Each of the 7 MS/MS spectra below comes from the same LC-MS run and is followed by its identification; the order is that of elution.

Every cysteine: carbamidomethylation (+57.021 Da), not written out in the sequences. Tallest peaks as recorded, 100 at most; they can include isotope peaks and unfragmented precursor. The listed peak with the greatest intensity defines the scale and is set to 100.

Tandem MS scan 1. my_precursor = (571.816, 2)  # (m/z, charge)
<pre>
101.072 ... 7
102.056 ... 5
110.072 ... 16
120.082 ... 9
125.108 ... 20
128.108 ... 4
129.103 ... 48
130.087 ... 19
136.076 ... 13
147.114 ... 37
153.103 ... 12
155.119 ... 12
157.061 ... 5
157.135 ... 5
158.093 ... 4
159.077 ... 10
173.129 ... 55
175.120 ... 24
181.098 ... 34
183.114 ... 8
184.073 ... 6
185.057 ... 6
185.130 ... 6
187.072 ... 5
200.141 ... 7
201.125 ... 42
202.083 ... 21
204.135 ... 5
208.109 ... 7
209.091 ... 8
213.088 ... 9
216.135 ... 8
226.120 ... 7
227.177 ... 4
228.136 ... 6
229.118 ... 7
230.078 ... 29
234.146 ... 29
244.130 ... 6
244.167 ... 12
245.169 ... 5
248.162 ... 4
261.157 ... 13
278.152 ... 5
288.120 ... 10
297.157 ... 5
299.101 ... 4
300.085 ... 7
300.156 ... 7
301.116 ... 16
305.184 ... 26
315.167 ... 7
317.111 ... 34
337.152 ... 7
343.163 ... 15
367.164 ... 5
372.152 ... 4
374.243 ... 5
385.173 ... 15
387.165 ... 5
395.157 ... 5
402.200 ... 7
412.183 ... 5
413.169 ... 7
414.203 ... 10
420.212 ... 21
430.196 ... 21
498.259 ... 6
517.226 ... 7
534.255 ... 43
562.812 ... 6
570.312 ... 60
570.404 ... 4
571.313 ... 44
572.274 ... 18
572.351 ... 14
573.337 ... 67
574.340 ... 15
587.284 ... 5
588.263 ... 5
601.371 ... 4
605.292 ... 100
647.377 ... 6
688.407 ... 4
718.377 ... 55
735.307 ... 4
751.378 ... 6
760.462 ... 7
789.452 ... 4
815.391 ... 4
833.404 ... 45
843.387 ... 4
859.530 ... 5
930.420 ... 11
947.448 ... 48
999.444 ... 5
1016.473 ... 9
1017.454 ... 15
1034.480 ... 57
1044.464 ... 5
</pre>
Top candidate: QPQTSGGILNK (prob. 0.90)
Calculated mass: 1141.6091 Da
Labelled peaks:
- a1, 101.072
- y1-H2O, 129.103
- y1-NH3, 130.087
- y1, 147.114
- b2-H2O, 208.109
- b2-NH3, 209.091
- b2, 226.120
- y2-NH3, 244.130
- y2, 261.157
- b3-NH3, 337.152
- y3, 374.243
- precursor-H2O(2+), 562.812
- y6, 601.371
- y7, 688.407
- b8-H2O, 751.378
- y8, 789.452

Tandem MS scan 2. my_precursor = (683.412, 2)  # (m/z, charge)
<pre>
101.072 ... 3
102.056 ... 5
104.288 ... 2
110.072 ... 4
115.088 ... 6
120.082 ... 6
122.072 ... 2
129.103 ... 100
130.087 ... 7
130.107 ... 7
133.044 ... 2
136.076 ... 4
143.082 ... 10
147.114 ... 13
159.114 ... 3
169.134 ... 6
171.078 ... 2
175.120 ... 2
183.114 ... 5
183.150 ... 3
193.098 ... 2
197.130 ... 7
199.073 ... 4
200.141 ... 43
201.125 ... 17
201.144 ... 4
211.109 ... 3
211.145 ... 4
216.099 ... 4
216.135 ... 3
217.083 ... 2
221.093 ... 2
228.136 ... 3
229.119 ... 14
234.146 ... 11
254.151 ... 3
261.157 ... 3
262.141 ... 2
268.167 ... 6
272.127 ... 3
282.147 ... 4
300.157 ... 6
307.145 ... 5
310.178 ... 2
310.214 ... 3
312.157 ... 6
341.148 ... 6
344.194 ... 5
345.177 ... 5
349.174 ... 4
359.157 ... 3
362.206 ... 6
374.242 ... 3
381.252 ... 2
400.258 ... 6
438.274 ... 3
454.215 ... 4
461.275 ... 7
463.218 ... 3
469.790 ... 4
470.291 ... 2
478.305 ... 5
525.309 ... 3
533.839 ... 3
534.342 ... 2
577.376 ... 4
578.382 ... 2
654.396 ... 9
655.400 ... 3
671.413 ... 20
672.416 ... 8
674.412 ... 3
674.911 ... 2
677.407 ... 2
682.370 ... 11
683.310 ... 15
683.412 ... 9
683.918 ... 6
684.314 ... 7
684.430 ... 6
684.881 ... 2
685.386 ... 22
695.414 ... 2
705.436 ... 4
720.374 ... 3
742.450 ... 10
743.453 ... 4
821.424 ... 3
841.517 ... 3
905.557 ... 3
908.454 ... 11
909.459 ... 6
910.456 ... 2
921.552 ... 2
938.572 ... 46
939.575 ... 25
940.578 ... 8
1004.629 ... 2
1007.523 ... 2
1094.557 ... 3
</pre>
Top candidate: EVAKPVAPIVQSK (prob. 0.99)
Calculated mass: 1364.8028 Da
Labelled peaks:
- immonium Q, 101.072
- a1, 102.056
- y1-H2O, 129.103
- y1-NH3, 130.087
- y1-H2O iso1, 130.107
- y1, 147.114
- a2, 201.125
- b2-H2O, 211.109
- y2-H2O, 216.135
- b2, 229.119
- y2, 234.146
- internal PVA, 268.167
- b3-H2O, 282.147
- b3, 300.157
- internal PIV, 310.214
- y3-H2O, 344.194
- y3-NH3, 345.177
- y3, 362.206
- internal VAPI, 381.252
- internal PIVQ, 438.274
- y4, 461.275
- y9(2+), 469.790
- y9(2+) iso1, 470.291
- internal PVAPI, 478.305
- b5, 525.309
- y10(2+), 533.839
- y10(2+) iso1, 534.342
- internal PVAPIV, 577.376
- internal PVAPIV iso1, 578.382
- y6, 671.413
- y6 iso1, 672.416
- precursor-H2O(2+), 674.412
- precursor-H2O(2+) iso1, 674.911
- b7-H2O, 677.407
- precursor(2+), 683.412
- precursor(2+) iso1, 683.918
- b7, 695.414
- y7, 742.450
- y7 iso1, 743.453
- y8, 841.517
- b9, 905.557
- y9-NH3, 921.552
- y9, 938.572
- y9 iso1, 939.575
- y9 iso2, 940.578
- b10, 1004.629

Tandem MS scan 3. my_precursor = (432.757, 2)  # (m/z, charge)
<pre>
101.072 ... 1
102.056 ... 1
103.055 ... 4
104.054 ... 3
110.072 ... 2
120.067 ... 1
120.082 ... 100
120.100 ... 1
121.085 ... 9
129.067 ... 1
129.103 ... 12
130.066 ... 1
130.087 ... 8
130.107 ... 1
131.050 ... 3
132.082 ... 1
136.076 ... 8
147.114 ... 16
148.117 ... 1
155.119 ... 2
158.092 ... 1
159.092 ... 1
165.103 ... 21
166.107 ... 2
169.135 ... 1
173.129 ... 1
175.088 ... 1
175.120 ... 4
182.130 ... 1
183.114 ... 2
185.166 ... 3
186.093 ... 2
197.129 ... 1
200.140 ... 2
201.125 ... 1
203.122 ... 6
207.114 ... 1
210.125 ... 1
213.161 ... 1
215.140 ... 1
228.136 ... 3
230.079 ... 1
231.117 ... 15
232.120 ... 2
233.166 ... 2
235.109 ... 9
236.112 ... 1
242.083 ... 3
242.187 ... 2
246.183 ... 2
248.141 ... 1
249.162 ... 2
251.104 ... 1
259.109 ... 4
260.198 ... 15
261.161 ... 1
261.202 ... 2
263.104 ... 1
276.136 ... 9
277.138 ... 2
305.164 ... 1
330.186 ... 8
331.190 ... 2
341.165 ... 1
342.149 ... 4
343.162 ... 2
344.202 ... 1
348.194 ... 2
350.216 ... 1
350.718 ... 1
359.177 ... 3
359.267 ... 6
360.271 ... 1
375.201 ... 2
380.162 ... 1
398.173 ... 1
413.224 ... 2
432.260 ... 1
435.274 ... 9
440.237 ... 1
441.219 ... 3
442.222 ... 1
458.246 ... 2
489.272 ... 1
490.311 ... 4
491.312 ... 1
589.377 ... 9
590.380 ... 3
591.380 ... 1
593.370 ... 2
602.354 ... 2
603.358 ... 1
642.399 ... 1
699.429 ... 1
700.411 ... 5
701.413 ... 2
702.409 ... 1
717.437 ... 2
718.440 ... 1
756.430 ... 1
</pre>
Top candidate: FQVMVLK (prob. 0.99)
Calculated mass: 863.4939 Da
Labelled peaks:
- immonium Q, 101.072
- immonium M, 104.054
- immonium F, 120.082
- immonium F iso1, 121.085
- y1-H2O, 129.103
- y1-NH3, 130.087
- y1-H2O iso1, 130.107
- y1, 147.114
- y1 iso1, 148.117
- internal VL-CO, 185.166
- internal QV-CO, 200.140
- internal VM-CO, 203.122
- internal VL, 213.161
- internal QV, 228.136
- internal VM, 231.117
- internal VM iso1, 232.120
- y2-H2O, 242.187
- a2, 248.141
- b2-NH3, 259.109
- y2, 260.198
- y2 iso1, 261.202
- b2, 276.136
- b2 iso1, 277.138
- internal VMV, 330.186
- internal VMV iso1, 331.190
- internal MVL, 344.202
- internal QVM, 359.177
- y3, 359.267
- y3 iso1, 360.271
- b3, 375.201
- internal QVMV, 458.246
- y4, 490.311
- y4 iso1, 491.312
- y5, 589.377
- y5 iso1, 590.380
- y5 iso2, 591.380
- y6-NH3, 700.411
- y6-NH3 iso1, 701.413
- y6, 717.437
- y6 iso1, 718.440

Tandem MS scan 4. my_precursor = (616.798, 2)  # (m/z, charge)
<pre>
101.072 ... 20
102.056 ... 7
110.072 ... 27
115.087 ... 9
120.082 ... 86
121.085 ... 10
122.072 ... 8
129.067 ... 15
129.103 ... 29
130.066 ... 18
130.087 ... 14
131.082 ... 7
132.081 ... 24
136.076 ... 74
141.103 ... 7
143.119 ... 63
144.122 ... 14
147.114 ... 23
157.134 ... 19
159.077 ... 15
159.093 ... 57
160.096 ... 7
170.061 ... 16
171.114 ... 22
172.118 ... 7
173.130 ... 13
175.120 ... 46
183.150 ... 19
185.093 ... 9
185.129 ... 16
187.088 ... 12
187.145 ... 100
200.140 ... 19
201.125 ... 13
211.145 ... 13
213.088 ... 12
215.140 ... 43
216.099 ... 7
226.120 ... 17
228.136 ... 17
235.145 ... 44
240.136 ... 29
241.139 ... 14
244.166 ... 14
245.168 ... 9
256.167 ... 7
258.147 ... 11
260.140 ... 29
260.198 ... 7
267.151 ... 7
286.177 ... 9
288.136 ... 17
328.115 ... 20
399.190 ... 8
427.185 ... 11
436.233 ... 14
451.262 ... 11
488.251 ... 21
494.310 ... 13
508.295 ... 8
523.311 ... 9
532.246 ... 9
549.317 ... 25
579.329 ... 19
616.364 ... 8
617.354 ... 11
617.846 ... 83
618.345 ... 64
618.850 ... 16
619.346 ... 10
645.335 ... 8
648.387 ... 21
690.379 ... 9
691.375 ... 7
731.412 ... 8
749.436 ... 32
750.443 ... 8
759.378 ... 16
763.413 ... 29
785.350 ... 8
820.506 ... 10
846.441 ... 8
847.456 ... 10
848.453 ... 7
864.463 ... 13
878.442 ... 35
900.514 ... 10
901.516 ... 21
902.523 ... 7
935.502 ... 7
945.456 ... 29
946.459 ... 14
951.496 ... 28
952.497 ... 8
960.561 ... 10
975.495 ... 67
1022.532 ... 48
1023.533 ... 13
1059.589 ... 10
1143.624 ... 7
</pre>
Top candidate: TWWNIENNR (prob. 0.90)
Calculated mass: 1231.5734 Da
Labelled peaks:
- immonium E, 102.056
- immonium W, 159.093
- immonium W iso1, 160.096
- y1, 175.120
- a2, 260.140
- b2, 288.136
- y4, 532.246
- y5, 645.335
- y6, 759.378
- y7, 945.456
- y7 iso1, 946.459

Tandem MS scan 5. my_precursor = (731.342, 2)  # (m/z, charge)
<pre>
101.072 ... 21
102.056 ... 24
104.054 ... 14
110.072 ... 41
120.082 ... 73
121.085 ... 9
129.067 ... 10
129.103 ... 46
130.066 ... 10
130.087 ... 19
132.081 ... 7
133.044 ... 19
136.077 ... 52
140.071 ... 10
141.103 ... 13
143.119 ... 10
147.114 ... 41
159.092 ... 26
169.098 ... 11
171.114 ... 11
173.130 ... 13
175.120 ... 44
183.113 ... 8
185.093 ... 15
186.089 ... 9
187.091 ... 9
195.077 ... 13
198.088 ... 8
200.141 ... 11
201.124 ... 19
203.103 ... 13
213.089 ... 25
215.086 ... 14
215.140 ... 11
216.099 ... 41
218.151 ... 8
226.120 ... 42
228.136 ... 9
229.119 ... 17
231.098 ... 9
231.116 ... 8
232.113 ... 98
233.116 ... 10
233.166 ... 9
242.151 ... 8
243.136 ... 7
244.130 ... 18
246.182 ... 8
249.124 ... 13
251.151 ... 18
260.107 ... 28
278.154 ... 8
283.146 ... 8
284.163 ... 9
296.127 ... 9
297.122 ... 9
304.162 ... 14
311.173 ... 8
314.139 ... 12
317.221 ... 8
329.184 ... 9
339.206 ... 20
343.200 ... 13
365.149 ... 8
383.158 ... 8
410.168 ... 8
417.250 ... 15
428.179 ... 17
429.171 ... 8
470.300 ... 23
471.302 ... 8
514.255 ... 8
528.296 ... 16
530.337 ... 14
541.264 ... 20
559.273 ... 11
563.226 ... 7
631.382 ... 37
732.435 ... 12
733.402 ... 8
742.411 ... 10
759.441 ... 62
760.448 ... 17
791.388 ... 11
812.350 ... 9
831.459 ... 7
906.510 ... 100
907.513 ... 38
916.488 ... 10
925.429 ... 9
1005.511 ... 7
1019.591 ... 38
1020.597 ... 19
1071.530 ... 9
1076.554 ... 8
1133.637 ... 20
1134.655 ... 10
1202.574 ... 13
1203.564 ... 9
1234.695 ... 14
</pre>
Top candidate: CVMDEWIHLMK (prob. 0.99)
Calculated mass: 1460.6614 Da
Labelled peaks:
- immonium E, 102.056
- immonium M, 104.054
- immonium H, 110.072
- y1-H2O, 129.103
- y1-NH3, 130.087
- a1, 133.044
- y1, 147.114
- immonium W, 159.092
- a2, 232.113
- a2 iso1, 233.116
- b2, 260.107
- y2, 278.154
- y4, 528.296
- y8, 1071.530
- y9, 1202.574

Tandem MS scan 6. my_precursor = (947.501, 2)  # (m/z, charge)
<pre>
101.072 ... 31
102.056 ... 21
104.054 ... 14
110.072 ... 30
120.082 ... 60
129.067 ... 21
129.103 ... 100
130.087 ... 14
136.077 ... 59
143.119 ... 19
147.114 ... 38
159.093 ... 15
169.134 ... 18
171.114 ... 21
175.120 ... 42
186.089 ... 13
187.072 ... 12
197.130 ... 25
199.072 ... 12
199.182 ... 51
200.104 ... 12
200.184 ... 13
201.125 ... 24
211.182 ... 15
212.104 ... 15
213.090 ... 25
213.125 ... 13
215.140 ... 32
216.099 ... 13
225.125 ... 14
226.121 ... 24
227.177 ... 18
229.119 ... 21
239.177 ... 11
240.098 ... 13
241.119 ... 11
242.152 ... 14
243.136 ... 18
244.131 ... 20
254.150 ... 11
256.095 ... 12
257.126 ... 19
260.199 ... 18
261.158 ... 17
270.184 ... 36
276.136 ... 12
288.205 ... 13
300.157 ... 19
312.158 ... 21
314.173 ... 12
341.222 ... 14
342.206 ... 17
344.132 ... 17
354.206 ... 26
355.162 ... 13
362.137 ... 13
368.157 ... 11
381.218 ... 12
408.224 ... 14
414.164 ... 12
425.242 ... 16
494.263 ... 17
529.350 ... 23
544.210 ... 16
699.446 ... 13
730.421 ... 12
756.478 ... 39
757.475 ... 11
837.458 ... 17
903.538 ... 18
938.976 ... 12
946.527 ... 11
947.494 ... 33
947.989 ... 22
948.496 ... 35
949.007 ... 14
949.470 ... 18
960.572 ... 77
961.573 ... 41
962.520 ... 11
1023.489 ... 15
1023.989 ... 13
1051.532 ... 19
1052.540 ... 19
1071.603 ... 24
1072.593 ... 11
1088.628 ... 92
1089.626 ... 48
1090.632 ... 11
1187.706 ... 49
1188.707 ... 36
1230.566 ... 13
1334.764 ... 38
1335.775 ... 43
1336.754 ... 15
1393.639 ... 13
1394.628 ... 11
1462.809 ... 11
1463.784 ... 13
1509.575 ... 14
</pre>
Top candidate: SSEGAQFVQGFGGIGAILR (prob. 0.99)
Calculated mass: 1892.9745 Da
Labelled peaks:
- immonium Q, 101.072
- immonium E, 102.056
- immonium F, 120.082
- y1, 175.120
- internal IGA, 242.152
- internal GAQ, 257.126
- y2, 288.205
- b5-H2O, 414.164
- y5, 529.350
- y7, 699.446
- y8, 756.478
- y8 iso1, 757.475
- y9, 903.538
- precursor-NH3(2+), 938.976
- y10, 960.572
- y10 iso1, 961.573
- y11-NH3, 1071.603
- y11, 1088.628
- y11 iso1, 1089.626
- y11 iso2, 1090.632
- y12, 1187.706
- y12 iso1, 1188.707
- y13, 1334.764
- y13 iso1, 1335.775
- y14, 1462.809

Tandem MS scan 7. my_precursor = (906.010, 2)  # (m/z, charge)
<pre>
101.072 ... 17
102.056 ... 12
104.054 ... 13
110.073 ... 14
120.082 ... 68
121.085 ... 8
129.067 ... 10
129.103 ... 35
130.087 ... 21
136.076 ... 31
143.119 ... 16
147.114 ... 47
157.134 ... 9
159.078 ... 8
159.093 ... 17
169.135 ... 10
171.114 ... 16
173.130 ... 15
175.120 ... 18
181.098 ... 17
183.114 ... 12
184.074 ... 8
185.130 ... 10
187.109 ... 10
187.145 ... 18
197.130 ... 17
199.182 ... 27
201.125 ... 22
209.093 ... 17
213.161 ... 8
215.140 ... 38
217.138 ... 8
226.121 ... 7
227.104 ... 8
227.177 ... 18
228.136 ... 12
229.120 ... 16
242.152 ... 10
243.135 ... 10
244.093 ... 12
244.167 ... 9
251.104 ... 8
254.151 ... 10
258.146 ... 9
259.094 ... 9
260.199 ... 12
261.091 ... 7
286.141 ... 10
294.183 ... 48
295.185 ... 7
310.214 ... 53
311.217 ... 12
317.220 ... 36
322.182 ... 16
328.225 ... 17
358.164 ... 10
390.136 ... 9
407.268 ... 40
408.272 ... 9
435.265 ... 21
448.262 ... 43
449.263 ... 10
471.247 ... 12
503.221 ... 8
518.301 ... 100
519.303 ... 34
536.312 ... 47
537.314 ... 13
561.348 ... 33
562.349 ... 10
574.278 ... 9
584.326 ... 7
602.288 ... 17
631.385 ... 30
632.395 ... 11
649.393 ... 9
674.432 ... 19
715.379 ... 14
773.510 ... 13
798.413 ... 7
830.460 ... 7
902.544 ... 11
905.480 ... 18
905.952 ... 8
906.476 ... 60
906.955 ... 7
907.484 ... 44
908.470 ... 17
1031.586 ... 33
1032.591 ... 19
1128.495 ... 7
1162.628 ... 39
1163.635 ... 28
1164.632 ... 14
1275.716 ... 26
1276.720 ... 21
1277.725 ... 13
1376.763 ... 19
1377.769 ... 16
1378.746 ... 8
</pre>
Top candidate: (pyro)-QPLLTLMEEVLLMGLK (prob. 0.99)
Calculated mass: 1809.9984 Da
Labelled peaks:
- immonium Q, 101.072
- immonium E, 102.056
- immonium M, 104.054
- y1-H2O, 129.103
- y1-NH3, 130.087
- internal GL-CO, 143.119
- y1, 147.114
- internal GL, 171.114
- a2, 181.098
- internal LT-CO, 187.145
- internal LT-H2O, 197.130
- internal LL-CO, 199.182
- internal EV-CO, 201.125
- b2, 209.093
- internal VL, 213.161
- internal LT, 215.140
- internal LL, 227.177
- internal EV, 229.120
- internal EE, 259.094
- y2, 260.199
- internal ME, 261.091
- a3, 294.183
- a3 iso1, 295.185
- internal LLT-H2O, 310.214
- internal LLT-H2O iso1, 311.217
- y3, 317.220
- b3, 322.182
- internal LLT, 328.225
- internal EEV, 358.164
- internal MEE, 390.136
- a4, 407.268
- a4 iso1, 408.272
- b4, 435.265
- y4, 448.262
- y4 iso1, 449.263
- internal EEVL, 471.247
- internal LMEE, 503.221
- b5-H2O, 518.301
- b5-H2O iso1, 519.303
- b5, 536.312
- b5 iso1, 537.314
- y5, 561.348
- y5 iso1, 562.349
- b6-H2O, 631.385
- b6, 649.393
- y6, 674.432
- y8, 902.544
- y9, 1031.586
- y9 iso1, 1032.591
- y10, 1162.628
- y10 iso1, 1163.635
- y10 iso2, 1164.632
- y11, 1275.716
- y11 iso1, 1276.720
- y11 iso2, 1277.725
- y12, 1376.763
- y12 iso1, 1377.769

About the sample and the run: Sample: Candida albicans. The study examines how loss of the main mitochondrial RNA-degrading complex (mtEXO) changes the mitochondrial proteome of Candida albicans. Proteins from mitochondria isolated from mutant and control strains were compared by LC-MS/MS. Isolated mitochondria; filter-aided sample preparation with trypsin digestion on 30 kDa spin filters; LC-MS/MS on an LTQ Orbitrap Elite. Sample details: material: isolated mitochondria; extract: FASP trypsin digest. Digest: trypsin. Fragmentation was carried out by HCD, with LTQ Orbitrap Elite as the instrument.